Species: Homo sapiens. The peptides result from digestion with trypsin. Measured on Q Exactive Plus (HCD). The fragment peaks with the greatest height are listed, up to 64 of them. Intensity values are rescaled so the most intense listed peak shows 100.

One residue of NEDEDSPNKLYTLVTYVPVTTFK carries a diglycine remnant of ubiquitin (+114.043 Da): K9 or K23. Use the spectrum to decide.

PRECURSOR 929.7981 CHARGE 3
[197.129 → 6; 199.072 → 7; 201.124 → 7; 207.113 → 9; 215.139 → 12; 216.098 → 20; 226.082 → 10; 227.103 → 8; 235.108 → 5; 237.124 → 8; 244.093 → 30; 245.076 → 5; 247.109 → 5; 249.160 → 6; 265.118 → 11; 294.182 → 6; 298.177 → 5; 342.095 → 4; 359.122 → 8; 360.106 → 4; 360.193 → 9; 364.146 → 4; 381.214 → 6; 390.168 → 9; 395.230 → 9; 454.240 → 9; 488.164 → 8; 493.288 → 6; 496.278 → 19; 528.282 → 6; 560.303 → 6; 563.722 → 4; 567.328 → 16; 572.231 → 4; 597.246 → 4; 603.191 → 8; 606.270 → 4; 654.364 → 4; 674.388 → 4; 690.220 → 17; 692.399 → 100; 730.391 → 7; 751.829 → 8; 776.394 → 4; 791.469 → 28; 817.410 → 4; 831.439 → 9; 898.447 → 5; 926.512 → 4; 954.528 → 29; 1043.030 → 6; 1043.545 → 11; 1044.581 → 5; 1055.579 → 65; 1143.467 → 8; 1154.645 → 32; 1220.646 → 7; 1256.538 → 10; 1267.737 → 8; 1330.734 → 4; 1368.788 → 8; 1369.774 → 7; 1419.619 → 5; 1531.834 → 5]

Ion(s) y6 at 692.399, y9 at 1055.579 and y10 at 1154.645: match for K9, no match for K23. With the modification at K9, the peptide reads NEDEDSPNK(+114.04)LYTLVTYVPVTTFK.

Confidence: confident, 99%
Interpreted peaks:
| m/z | ion |
|---|---|
| 294.18 | y2 |
| 395.23 | y3 |
| 496.28 | y4 |
| 298.18 | y5^2 |
| 692.40 | y6 |
| 791.47 | y7 |
| 954.53 | y8 |
| 1055.58 | y9 |
| 1154.65 | y10 |
| 1267.74 | y11 |
| 1368.79 | y12 |
| 1531.83 | y13 |
| 244.09 | b2 |
| 359.12 | b3 |
| 488.16 | b4 |
| 603.19 | b5 |
| 690.22 | b6 |
| 1143.47 | b9 |
| 572.23 | b9^2 |
| 1256.54 | b10 |
| 1419.62 | b11 |
| 674.39 | y6-H2O |
| 226.08 | b2-H2O |
| 342.10 | b3-NH3 |
| 563.72 | b9-NH3^2 |
| 751.83 | b12-H2O^2 |
| 216.10 | a2 |
| 197.13 | int VP |
| 201.12 | int VT |
| 215.14 | int TL |
| 237.12 | int YT-CO |
| 245.08 | int ED |
| 247.11 | int YT-H2O |
| 265.12 | int YT |
| 360.11 | int DED |
| 360.19 | int YVP |
| 454.24 | int PNK(+114.04) |
| 567.33 | int PNK(+114.04)L |
| 730.39 | int PNK(+114.04)LY |
| 831.44 | int PNK(+114.04)LYT |